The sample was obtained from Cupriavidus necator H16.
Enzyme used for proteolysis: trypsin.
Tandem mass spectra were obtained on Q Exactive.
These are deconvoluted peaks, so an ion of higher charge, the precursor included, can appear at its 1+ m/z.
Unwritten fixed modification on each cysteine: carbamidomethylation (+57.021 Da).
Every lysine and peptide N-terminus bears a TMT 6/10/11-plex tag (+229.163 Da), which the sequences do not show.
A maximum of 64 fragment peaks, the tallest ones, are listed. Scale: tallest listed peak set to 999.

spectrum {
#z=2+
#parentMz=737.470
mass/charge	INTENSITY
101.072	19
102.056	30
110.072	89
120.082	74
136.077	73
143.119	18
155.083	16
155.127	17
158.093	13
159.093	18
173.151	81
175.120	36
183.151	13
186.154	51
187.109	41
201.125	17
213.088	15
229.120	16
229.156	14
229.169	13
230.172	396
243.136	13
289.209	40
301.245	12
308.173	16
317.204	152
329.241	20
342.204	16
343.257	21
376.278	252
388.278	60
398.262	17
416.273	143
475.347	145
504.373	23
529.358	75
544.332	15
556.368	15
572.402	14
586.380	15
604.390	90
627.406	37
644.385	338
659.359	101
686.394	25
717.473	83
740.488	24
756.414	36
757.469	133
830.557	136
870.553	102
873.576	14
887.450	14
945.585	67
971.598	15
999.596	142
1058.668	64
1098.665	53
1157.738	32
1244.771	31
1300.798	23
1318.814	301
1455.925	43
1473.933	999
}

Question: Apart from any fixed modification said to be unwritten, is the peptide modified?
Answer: None.

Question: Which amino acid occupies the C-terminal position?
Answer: Lysine [K].

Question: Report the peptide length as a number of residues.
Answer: 9 amino acid residues.

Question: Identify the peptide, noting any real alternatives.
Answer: SVLDLLEVK, 99%

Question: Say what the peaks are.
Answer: 376.278 = y1; 475.347 = y2; 604.390 = y3; 717.473 = y4; 830.557 = y5; 945.585 = y6; 1058.668 = y7; 1157.738 = y8; 317.204 = b1; 416.273 = b2; 529.358 = b3; 644.385 = b4; 757.469 = b5; 870.553 = b6; 999.596 = b7; 1098.665 = b8; 586.380 = y3-H2O; 398.262 = b2-H2O; 289.209 = a1; 388.278 = a2; 971.598 = a7; 1473.933 = parent; 201.125 = int LD-CO; 229.120 = int LD; 243.136 = int LE; 342.204 = int LDL; 102.056 = immonium E; 230.172 = tag ion